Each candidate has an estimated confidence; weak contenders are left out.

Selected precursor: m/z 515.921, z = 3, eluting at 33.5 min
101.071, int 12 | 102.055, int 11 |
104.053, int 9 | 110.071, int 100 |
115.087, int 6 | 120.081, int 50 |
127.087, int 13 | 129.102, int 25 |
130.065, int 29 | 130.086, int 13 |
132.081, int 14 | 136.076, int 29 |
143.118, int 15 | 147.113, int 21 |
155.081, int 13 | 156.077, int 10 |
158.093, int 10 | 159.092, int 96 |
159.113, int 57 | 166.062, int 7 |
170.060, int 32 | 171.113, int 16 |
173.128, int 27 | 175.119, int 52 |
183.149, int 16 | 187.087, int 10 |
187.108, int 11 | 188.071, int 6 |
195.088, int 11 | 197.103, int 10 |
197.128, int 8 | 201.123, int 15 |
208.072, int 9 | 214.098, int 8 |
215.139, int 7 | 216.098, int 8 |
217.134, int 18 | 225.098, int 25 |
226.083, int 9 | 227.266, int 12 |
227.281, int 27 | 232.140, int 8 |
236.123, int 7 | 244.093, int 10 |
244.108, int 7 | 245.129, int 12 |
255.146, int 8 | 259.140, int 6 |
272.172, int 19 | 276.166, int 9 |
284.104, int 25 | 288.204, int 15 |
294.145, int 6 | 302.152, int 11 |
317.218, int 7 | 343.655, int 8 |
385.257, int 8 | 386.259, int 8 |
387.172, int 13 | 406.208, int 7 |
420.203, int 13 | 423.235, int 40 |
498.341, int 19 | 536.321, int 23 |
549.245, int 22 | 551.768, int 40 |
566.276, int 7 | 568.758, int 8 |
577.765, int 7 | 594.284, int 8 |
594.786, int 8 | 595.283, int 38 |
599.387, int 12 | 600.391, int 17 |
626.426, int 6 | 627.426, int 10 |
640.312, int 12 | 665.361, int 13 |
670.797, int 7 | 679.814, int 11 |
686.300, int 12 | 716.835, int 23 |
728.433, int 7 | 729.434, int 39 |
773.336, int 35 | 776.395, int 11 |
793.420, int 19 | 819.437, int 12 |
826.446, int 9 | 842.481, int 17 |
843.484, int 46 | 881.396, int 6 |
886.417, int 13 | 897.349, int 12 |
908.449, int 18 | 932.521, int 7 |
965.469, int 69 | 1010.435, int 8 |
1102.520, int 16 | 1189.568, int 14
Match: LGWSHGDQEIFTR [secure, 99%]
Cleavages seen: 12 of 12
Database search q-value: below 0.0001
Measured neutral mass: 1544.741 Da
Order not shown by the fragments: none
Matched peaks: 101.071 imm. Q, 102.055 imm. E, 110.071 imm. H, 120.081 imm. F, 143.118 a2, 158.093 y1-17, 159.092 imm. W, 171.113 b2, 175.119 y1, 259.140 y2-17, 276.166 y2, 406.208 y3-17, 423.235 y3, 536.321 y4, 551.768 y9^2+, 595.283 y10^2+, 665.361 y5, 679.814 y11-17^2+, 716.835 y12^2+, 776.395 y6-17, 793.420 y6, 881.396 b8, 908.449 y7, 965.469 y8, 1010.435 b9, 1102.520 y9, 1189.568 y10

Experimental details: For digestion, trypsin was used. Fragmented using HCD.